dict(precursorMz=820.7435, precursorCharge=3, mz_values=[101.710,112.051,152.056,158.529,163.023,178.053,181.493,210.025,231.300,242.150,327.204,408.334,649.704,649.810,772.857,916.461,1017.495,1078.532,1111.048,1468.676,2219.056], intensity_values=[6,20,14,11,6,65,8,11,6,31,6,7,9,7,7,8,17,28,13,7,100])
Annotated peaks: {"242.150": "b(2)", "916.461": "y(17)²⁺", "1017.495": "y(19)²⁺", "2219.056": "y(21)"}
Candidate: IQGQSDSPLTAKGEQQAM(ox)QVATR (tentative)
Neutral mass: 2459.209 Da

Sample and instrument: Sample origin: Escherichia coli. Proteolysis: trypsin. The data come from Q Exactive Plus. Fragment m/z values are singly charged equivalents where a charge could be assigned, and as recorded otherwise.